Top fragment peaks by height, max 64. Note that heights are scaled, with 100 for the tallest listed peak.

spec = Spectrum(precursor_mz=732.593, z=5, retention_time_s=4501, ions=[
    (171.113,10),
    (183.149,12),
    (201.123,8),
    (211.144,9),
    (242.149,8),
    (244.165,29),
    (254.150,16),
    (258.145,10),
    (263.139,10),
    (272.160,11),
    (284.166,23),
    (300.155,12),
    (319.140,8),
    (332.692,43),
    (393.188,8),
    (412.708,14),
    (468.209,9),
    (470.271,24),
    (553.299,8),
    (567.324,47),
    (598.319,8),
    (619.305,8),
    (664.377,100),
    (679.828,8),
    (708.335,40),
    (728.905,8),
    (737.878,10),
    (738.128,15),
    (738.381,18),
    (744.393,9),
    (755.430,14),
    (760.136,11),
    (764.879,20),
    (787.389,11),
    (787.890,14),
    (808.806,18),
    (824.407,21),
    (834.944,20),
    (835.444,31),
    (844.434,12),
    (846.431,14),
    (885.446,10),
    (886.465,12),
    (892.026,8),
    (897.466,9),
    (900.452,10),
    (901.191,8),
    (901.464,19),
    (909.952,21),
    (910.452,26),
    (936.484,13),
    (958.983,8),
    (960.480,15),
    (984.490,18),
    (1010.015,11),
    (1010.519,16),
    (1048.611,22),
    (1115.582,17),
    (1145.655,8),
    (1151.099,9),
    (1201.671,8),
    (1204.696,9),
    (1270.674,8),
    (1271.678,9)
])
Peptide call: LGEANIADIIQLLEAKEGKIEAISESVC[Carbamidomethyl]PPPTPR
How sure: strong
Modifications: carbamidomethylation on C28; Elemental formula: C160H268N42O53S; Matched intensity: 32%; Organism: Drosophila melanogaster
Peak annotations:
470.271 → y_4
567.324 → y_5
284.166 → y_5 2+
664.377 → y_6
332.692 → y_6 2+
824.407 → y_7
412.708 → y_7 2+
171.113 → b_2
300.155 → b_3
598.319 → b_6
897.466 → b_9
468.209 → b_5-NH3
272.160 → a_3

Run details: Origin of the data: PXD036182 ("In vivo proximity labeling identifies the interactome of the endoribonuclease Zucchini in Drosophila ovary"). Derived from Drosophila melanogaster. Experimental condition: material: ovary; genotype: transgenic Zucchini-TurboID; treatment: bait: Zucchini-TurboID; extract: streptavidin-enriched biotinylated peptides. Protein cleavage by trypsin. Note that the data were acquired on Orbitrap Eclipse with HCD fragmentation.